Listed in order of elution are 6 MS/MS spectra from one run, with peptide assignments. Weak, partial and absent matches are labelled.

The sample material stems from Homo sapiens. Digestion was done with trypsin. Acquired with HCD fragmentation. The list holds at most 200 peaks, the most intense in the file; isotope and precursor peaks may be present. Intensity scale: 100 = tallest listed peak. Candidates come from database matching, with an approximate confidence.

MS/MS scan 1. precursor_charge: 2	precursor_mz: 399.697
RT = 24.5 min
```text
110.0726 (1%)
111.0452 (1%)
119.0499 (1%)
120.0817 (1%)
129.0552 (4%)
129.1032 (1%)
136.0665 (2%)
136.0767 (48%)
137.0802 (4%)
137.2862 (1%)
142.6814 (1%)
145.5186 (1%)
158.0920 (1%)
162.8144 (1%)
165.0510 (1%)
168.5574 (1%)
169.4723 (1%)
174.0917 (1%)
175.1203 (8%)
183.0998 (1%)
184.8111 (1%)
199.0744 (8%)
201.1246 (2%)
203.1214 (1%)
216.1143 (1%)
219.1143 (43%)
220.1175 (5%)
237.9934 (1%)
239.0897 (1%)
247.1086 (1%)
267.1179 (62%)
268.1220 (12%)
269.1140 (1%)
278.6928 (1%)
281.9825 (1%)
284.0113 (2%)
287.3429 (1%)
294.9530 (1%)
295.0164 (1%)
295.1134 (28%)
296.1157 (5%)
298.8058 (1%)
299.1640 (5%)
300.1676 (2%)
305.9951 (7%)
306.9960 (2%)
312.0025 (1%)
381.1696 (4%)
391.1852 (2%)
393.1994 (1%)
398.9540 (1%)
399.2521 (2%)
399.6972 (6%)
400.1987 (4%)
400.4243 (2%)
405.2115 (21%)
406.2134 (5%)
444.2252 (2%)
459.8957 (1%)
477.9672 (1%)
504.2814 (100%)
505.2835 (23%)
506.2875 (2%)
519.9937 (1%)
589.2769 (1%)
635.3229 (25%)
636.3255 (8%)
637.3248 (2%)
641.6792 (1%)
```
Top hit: YMVTER
Probability correct: 0.90
Modified residues: none | Protein match: 5'-3' exonuclease PLD3 (PLD3, Q8IV08)
Fragment annotation:
136.0767,imm Y
137.0802,imm Y iso1
158.0920,y1-NH3
175.1203,y1
201.1246,internal VT
267.1179,a2
268.1220,a2 iso1
295.1134,b2
296.1157,b2 iso1
391.1852,precursor-NH3++
399.6972,precursor++
400.1987,precursor++ iso1
405.2115,y3
406.2134,y3 iso1
504.2814,y4
505.2835,y4 iso1
506.2875,y4 iso2
635.3229,y5
636.3255,y5 iso1
637.3248,y5 iso2

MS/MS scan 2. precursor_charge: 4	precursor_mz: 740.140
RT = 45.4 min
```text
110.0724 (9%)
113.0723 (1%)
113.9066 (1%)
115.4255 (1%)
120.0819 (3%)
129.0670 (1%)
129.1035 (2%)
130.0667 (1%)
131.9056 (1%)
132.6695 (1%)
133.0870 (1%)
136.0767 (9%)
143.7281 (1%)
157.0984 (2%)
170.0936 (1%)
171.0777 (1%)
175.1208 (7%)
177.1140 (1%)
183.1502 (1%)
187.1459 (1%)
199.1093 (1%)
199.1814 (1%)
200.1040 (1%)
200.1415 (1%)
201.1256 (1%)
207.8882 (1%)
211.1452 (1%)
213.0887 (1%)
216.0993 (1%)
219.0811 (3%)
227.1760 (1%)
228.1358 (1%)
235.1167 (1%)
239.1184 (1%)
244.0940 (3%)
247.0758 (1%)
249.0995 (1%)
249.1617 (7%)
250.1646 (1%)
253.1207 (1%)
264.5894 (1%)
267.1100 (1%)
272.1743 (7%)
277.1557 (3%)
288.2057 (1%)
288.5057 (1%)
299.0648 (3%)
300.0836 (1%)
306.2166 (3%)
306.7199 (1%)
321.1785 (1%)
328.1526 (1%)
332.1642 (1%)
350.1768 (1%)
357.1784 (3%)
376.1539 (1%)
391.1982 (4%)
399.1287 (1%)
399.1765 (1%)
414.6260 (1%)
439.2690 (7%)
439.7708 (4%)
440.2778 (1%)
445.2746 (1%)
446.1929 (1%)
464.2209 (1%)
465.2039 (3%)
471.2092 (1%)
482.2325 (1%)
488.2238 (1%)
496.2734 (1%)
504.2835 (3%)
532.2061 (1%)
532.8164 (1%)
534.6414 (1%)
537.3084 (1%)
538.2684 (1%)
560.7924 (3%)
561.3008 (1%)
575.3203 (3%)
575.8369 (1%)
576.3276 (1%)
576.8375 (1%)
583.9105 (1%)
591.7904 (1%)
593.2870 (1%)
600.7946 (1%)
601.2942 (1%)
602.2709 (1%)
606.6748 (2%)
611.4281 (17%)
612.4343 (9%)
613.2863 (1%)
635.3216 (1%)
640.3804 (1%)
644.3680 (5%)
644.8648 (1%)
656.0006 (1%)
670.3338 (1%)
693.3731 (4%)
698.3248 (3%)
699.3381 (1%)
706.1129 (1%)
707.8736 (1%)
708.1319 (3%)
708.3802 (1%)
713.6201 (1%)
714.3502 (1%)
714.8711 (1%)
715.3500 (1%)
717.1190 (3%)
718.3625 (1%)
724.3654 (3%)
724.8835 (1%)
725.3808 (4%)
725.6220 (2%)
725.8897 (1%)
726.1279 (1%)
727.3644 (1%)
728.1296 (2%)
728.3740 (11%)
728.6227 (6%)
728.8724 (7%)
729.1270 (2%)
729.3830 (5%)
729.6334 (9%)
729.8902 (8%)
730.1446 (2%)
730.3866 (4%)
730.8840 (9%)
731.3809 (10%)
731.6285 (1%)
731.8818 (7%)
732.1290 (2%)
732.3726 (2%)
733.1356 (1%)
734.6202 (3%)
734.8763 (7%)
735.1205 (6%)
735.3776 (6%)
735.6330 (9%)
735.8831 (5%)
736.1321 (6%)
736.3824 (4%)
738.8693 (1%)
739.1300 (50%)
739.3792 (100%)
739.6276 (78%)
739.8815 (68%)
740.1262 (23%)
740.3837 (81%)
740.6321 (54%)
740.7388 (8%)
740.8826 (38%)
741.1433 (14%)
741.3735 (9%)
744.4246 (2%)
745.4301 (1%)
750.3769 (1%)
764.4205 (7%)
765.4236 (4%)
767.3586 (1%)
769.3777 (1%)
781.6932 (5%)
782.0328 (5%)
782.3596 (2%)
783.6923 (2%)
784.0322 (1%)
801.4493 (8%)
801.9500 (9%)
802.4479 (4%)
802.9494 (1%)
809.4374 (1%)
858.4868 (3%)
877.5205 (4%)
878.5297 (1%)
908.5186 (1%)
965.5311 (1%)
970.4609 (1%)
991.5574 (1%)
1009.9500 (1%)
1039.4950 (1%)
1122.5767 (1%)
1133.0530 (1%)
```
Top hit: [Carbamyl]-SPFNHTTTVNTINSIHSSVHEPLLIR
Probability correct: 0.90
Modified residues: carbamylation on the N-terminus | Protein match: Leucine-rich repeat-containing protein 4C (LRRC4C, Q9HCJ2)
Fragment annotation:
110.0724,imm H
120.0819,imm F
175.1208,y1
200.1040,a2
288.2057,y2
306.2166,y5++
306.7199,y5++ iso1
439.2690,y7++
439.7708,y7++ iso1
465.2039,b8++
471.2092,b4-H2O
534.6414,y14+++
575.8369,y10++
611.4281,y5
612.4343,y5 iso1
613.2863,b11-H2O++
644.3680,y11++
644.8648,y11++ iso1
670.3338,b12-NH3++
735.6330,precursor-H2O++++
735.8831,precursor-H2O++++ iso1
736.1321,precursor-H2O++++ iso2
736.3824,precursor-H2O++++ iso3
744.4246,y13++
801.4493,y14++
801.9500,y14++ iso1
802.4479,y14++ iso2
802.9494,y14++ iso3
877.5205,y7
878.5297,y7 iso1
908.5186,y16++
965.5311,y17++

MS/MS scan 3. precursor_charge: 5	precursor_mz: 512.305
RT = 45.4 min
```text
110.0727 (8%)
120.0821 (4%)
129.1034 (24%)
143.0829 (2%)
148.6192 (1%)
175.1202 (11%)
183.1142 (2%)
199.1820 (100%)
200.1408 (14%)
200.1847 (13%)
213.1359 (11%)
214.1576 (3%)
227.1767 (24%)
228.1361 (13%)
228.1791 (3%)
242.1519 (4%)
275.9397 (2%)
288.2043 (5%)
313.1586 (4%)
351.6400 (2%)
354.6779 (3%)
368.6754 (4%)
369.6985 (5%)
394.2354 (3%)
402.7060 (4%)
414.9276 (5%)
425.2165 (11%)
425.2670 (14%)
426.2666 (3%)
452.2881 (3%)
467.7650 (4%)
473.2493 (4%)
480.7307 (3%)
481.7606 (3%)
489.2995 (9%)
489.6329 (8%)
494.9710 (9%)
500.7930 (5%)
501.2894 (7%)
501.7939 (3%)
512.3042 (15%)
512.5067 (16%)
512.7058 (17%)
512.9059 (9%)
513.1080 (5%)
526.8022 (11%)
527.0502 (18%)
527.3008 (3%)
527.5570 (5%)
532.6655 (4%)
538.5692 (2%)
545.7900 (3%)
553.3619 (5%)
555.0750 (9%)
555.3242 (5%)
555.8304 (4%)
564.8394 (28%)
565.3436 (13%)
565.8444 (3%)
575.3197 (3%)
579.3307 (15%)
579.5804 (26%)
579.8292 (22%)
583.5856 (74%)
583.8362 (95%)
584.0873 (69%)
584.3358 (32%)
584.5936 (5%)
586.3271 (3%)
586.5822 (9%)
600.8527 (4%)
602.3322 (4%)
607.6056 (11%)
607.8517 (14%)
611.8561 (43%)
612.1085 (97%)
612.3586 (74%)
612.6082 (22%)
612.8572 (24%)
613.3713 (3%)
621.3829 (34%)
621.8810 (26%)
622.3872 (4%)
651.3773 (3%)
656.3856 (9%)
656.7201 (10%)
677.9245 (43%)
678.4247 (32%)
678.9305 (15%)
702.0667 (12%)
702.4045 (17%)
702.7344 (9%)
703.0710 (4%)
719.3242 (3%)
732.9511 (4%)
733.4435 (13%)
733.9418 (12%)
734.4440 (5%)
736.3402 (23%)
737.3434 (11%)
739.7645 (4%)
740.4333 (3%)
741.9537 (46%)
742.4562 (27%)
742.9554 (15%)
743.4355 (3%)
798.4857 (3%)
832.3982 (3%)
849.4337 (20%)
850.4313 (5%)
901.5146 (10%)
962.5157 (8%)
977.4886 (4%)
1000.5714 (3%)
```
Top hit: LLNLHENQIQIIKVNSFKHLR
Probability correct: 0.99
Modified residues: none | Protein match: Leucine-rich repeat-containing protein 4C (LRRC4C, Q9HCJ2)
Fragment annotation:
110.0727,imm H
120.0821,imm F
175.1202,y1
199.1820,a2
200.1847,a2 iso1
213.1359,y3++
227.1767,b2
228.1791,b2 iso1
288.2043,y2
394.2354,y6++
425.2670,y3
426.2666,y3 iso1
452.2881,y11+++
473.2493,b8-NH3++
481.7606,b8++
494.9710,y12+++
500.7930,y8++
512.3042,precursor^5
512.5067,precursor^5 iso1
512.7058,precursor^5 iso2
512.9059,precursor^5 iso3
532.6655,y13+++
553.3619,y4
564.8394,y9++
565.3436,y9++ iso1
565.8444,y9++ iso2
602.3322,b10++
613.3713,y15+++
621.3829,y10++
621.8810,y10++ iso1
622.3872,y10++ iso2
656.3856,y16+++
656.7201,y16+++ iso1
677.9245,y11++
678.4247,y11++ iso1
678.9305,y11++ iso2
702.0667,y17+++
702.4045,b6-H2O
732.9511,y12-H2O++
733.4435,y12-NH3++
733.9418,y12-NH3++ iso1
734.4440,y12-NH3++ iso2
739.7645,y18+++
741.9537,y12++
742.4562,y12++ iso1
742.9554,y12++ iso2
901.5146,y7
962.5157,b8
1000.5714,y8

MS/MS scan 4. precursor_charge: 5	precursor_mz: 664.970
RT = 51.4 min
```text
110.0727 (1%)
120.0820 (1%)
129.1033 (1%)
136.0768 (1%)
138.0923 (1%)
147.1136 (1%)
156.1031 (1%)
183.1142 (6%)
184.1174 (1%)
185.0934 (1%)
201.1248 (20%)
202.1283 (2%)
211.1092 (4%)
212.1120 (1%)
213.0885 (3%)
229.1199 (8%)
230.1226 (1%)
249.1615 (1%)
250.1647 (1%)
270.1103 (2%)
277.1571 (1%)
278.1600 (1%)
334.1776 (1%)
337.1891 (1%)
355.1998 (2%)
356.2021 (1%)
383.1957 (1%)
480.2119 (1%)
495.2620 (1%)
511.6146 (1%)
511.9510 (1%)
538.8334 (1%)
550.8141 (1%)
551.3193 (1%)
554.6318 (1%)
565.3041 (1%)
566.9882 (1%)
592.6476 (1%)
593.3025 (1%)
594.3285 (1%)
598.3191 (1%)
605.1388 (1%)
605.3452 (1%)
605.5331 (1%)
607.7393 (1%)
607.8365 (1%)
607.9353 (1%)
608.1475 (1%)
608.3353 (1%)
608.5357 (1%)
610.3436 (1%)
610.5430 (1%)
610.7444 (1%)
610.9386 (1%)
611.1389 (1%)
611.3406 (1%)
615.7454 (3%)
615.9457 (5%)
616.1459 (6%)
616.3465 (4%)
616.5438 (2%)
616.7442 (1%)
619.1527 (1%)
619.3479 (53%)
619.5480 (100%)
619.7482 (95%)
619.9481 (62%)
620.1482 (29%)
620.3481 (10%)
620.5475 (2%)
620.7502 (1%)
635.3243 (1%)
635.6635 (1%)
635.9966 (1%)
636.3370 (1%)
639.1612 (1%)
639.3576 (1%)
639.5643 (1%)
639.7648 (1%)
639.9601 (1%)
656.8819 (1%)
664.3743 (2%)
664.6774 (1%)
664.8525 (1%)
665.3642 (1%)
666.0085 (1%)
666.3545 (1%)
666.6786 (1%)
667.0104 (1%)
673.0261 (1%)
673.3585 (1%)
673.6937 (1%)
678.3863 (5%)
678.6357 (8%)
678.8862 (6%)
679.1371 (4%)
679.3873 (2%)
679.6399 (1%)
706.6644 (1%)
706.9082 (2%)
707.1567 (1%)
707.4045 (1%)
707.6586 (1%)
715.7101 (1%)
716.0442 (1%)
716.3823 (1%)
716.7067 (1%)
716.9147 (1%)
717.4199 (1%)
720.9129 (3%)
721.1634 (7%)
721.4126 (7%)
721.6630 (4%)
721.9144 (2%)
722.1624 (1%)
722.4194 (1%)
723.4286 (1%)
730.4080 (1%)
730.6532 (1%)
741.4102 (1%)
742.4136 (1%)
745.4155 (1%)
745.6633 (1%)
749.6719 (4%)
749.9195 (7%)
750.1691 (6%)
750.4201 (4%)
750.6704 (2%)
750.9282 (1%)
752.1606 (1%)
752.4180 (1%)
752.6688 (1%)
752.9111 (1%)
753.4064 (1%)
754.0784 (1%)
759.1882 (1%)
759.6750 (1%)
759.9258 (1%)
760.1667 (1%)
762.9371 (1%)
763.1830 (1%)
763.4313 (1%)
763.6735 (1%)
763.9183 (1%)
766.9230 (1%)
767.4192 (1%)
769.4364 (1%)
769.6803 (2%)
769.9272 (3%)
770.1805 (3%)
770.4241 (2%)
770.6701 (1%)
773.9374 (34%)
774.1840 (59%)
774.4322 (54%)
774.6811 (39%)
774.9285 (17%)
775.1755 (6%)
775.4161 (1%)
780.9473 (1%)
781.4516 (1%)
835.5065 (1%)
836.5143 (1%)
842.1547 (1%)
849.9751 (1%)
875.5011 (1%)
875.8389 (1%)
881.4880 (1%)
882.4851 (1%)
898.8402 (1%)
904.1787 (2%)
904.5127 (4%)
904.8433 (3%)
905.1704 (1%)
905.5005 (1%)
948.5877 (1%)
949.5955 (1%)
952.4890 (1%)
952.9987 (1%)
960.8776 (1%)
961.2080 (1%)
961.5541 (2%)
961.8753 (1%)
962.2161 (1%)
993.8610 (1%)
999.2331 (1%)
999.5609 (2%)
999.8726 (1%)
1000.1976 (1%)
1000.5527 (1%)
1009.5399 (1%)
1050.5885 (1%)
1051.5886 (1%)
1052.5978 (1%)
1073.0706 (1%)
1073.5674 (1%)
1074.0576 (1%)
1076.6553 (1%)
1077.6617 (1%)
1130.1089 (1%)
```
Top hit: EVPDGISTNTRLLNLHENQIQIIKVNSFK
Probability correct: 0.60
Not ruled out: anything else, probability 0.40
Fragment annotation:
110.0727,imm H
120.0820,imm F
129.1033,y1-H2O
147.1136,y1
201.1248,a2
202.1283,a2 iso1
211.1092,b2-H2O
212.1120,b2-H2O iso1
229.1199,b2
230.1226,b2 iso1
277.1571,y2-NH3
278.1600,y2-NH3 iso1
480.2119,b5-H2O
495.2620,y4
538.8334,y9++
593.3025,b6-H2O
594.3285,y5
619.3479,y27^5
619.5480,y27^5 iso1
619.7482,y27^5 iso2
619.9481,y27^5 iso3
639.1612,y28^5
639.3576,y28^5 iso1
639.5643,y28^5 iso2
639.7648,y28^5 iso3
780.9473,y13++
781.4516,y13++ iso1
835.5065,y7
836.5143,y7 iso1
904.1787,y23+++
904.5127,y23+++ iso1
904.8433,y23+++ iso2
905.1704,y23+++ iso3
948.5877,y8
949.5955,y8 iso1
960.8776,y25+++
961.2080,y25+++ iso1
1076.6553,y9
1077.6617,y9 iso1

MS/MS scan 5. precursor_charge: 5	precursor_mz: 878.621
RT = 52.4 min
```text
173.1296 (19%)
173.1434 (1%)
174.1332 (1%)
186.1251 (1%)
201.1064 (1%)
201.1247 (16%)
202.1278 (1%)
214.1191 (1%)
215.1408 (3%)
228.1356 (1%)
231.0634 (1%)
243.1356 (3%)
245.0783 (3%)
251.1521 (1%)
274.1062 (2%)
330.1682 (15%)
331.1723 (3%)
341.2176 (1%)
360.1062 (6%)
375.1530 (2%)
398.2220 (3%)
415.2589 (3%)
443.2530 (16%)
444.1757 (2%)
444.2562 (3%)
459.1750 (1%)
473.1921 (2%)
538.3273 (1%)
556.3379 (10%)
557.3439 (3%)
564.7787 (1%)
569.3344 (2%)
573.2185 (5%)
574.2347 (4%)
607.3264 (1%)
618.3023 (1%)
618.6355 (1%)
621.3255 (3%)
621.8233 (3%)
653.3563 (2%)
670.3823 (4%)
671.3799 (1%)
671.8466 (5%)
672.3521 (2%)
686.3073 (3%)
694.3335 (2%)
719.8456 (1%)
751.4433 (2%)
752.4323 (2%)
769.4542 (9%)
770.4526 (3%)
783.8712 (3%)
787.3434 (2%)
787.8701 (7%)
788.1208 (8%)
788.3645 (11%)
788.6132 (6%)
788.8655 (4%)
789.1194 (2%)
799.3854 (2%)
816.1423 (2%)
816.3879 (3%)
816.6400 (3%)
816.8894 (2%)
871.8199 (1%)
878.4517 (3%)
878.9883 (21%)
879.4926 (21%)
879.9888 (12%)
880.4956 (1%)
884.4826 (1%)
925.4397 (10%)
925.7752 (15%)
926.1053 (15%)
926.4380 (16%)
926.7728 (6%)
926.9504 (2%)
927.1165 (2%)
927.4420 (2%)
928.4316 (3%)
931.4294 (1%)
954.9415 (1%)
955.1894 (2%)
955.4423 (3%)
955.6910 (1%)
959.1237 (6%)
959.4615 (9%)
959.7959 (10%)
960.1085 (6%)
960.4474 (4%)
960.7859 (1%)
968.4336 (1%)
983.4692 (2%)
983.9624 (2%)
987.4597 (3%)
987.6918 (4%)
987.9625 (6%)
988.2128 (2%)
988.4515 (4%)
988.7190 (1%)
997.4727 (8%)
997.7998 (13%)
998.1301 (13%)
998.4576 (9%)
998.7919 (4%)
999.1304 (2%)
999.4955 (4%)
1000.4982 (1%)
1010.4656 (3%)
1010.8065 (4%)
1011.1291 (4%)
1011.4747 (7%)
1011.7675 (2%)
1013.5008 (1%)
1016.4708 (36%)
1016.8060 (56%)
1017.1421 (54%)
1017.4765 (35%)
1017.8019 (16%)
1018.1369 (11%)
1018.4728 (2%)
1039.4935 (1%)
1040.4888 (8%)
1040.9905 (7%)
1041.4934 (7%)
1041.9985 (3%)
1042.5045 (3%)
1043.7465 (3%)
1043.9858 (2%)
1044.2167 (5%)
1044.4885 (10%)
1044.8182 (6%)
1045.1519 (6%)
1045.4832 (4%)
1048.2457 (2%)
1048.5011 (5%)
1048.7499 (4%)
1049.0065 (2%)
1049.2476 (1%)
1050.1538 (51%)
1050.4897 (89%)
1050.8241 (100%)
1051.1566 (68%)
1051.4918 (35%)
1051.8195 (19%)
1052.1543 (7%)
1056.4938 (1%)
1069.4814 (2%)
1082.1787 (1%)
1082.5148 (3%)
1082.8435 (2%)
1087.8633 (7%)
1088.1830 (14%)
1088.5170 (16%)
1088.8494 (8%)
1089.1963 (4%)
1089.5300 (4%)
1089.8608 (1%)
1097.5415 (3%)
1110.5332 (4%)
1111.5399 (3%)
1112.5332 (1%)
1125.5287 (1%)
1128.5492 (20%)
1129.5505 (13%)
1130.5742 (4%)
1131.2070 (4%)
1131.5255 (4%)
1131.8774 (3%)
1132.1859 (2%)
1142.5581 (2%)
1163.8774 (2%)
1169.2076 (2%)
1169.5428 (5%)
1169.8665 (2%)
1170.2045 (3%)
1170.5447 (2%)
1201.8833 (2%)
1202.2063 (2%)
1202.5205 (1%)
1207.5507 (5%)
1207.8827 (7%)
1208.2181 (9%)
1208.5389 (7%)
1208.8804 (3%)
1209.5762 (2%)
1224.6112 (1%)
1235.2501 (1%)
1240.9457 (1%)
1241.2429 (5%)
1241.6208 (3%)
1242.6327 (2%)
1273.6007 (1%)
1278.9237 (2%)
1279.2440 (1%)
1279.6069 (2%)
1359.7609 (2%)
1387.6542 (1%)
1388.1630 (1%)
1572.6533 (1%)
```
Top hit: TVEIINVDDEITGDTPMESHLPMPAIEHEHLNHYNSYK
Probability correct: 0.90
Modified residues: none | Protein match: Leucine-rich repeat-containing protein 4C (LRRC4C, Q9HCJ2)
Fragment annotation:
173.1296,a2
174.1332,a2 iso1
186.1251,internal NV-CO
201.1247,b2
202.1278,b2 iso1
214.1191,internal NV
215.1408,internal IT
228.1356,internal IN
231.0634,internal DD
243.1356,internal EI
245.0783,internal DE
251.1521,internal HL
274.1062,internal TGD
330.1682,b3
331.1723,b3 iso1
360.1062,internal DDE
375.1530,internal TGDT
415.2589,a4
443.2530,b4
444.1757,internal NVDD
444.2562,b4 iso1
459.1750,internal VDDE
473.1921,internal DDEI
538.3273,b5-H2O
556.3379,b5
557.3439,b5 iso1
653.3563,b6-NH3
670.3823,b6
671.3799,b6 iso1
751.4433,b7-H2O
752.4323,b7-NH3
769.4542,b7
770.4526,b7 iso1
884.4826,b8
925.4397,y23+++
925.7752,y23+++ iso1
926.1053,y23+++ iso2
926.4380,y23+++ iso3
959.1237,y24+++
959.4615,y24+++ iso1
959.7959,y24+++ iso2
997.4727,y25+++
997.7998,y25+++ iso1
998.1301,y25+++ iso2
998.4576,y25+++ iso3
1016.4708,y26+++
1016.8060,y26+++ iso1
1017.1421,y26+++ iso2
1017.4765,y26+++ iso3
1040.4888,y17++
1040.9905,y17++ iso1
1041.4934,y17++ iso2
1041.9985,y17++ iso3
1050.1538,y27+++
1050.4897,y27+++ iso1
1050.8241,y27+++ iso2
1051.1566,y27+++ iso3
1110.5332,b10-H2O
1111.5399,b10-H2O iso1
1128.5492,b10
1129.5505,b10 iso1
1169.2076,y30+++
1169.5428,y30+++ iso1
1207.5507,y31+++
1207.8827,y31+++ iso1
1208.2181,y31+++ iso2
1224.6112,b11-NH3
1273.6007,y21++
1387.6542,y23++
1388.1630,y23++ iso1

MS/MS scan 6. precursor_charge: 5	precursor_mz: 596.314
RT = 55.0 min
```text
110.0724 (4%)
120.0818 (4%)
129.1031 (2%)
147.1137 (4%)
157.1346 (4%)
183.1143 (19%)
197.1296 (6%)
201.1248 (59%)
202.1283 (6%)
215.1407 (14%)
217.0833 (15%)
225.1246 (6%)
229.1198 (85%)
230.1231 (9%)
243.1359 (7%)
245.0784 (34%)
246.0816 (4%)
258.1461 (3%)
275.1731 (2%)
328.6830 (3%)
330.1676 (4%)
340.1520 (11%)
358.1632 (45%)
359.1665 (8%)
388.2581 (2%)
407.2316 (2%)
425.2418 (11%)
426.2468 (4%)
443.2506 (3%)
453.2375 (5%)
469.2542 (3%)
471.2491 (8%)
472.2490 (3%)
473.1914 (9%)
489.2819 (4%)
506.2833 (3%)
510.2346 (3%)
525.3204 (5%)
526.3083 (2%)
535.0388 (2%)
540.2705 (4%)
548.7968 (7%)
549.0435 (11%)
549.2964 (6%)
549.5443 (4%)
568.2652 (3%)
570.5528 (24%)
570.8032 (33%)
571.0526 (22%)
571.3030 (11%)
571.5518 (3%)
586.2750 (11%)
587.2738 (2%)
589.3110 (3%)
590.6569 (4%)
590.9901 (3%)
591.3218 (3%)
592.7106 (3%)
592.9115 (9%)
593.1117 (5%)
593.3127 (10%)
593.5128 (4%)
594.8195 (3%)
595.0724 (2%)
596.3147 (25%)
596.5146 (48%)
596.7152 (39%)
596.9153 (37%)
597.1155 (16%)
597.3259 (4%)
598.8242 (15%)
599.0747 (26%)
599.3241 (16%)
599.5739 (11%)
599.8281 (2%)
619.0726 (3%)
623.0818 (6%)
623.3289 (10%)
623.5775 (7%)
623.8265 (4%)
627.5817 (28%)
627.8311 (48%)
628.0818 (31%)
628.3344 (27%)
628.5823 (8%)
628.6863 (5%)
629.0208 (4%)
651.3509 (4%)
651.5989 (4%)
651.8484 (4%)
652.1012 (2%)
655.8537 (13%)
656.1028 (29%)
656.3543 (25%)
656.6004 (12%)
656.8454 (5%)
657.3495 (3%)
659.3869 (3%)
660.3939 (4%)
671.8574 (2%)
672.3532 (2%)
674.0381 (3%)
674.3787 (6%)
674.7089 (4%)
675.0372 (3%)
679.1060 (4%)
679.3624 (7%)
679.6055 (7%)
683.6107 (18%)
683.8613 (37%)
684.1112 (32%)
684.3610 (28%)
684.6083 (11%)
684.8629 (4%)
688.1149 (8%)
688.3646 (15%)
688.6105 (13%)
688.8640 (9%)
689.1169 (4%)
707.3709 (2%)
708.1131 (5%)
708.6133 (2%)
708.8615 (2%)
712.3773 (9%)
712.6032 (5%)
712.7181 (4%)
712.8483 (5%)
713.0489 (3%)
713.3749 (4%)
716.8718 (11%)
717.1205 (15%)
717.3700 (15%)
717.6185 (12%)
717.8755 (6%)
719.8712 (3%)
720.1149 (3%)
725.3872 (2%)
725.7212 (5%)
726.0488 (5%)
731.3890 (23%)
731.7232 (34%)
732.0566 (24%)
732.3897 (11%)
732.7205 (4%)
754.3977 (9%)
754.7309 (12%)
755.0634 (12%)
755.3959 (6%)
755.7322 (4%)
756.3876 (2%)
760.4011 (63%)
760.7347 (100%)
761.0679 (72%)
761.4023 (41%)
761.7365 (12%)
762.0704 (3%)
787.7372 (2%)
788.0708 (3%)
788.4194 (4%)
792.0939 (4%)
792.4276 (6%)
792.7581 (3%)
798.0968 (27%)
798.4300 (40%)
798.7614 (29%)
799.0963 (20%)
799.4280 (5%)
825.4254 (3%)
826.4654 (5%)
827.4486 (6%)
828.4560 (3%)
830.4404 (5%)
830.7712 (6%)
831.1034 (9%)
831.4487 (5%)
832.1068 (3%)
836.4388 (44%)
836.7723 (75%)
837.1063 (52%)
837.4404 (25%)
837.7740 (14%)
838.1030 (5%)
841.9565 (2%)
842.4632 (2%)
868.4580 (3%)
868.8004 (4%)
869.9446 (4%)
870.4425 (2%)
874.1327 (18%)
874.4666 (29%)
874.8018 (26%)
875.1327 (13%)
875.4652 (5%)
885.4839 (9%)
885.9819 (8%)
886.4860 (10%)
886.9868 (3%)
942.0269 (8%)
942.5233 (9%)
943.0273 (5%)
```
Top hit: LDELDLSGN[Deamidated]HLSAIRPGSFQGLMHLQK
Probability correct: 0.95
Modified residues: deamidation on N9 | Protein match: Leucine-rich repeat-containing protein 4C (LRRC4C, Q9HCJ2)
Fragment annotation:
110.0724,imm H
120.0818,imm F
129.1031,y1-H2O
147.1137,y1
201.1248,a2
202.1283,a2 iso1
229.1198,b2
230.1231,b2 iso1
258.1461,y2-NH3
275.1731,y2
328.6830,y5++
330.1676,a3
340.1520,b3-H2O
358.1632,b3
359.1665,b3 iso1
388.2581,y3
443.2506,a4
453.2375,b4-H2O
469.2542,y8-NH3++
471.2491,b4
472.2490,b4 iso1
473.1914,internal DELD
525.3204,y4
568.2652,b5-H2O
586.2750,b5
587.2738,b5 iso1
590.6569,y16+++
590.9901,y16+++ iso1
591.3218,y16+++ iso2
592.7106,precursor-H2O^5
592.9115,precursor-NH3^5
593.1117,precursor-NH3^5 iso1
593.3127,precursor-NH3^5 iso2
593.5128,precursor-NH3^5 iso3
596.3147,precursor^5
596.5146,precursor^5 iso1
596.7152,precursor^5 iso2
596.9153,precursor^5 iso3
623.3289,y11++
623.8265,y11++ iso1
656.3543,y5
671.8574,y12++
672.3532,y12++ iso1
674.0381,y18+++
674.3787,y18+++ iso1
674.7089,y18+++ iso2
675.0372,y18+++ iso3
712.3773,y19+++
712.7181,y19+++ iso1
713.0489,y19+++ iso2
731.3890,y20+++
731.7232,y20+++ iso1
732.0566,y20+++ iso2
732.3897,y20+++ iso3
760.4011,y21+++
760.7347,y21+++ iso1
761.0679,y21+++ iso2
761.4023,y21+++ iso3
798.0968,y22+++
798.4300,y22+++ iso1
798.7614,y22+++ iso2
799.0963,y22+++ iso3
826.4654,y7
836.4388,y23+++
836.7723,y23+++ iso1
837.1063,y23+++ iso2
837.4404,y23+++ iso3
874.1327,y24+++
874.4666,y24+++ iso1
874.8018,y24+++ iso2
875.1327,y24+++ iso3
885.4839,y16++
885.9819,y16++ iso1
886.4860,y16++ iso2
886.9868,y16++ iso3
942.0269,y17++
942.5233,y17++ iso1
943.0273,y17++ iso2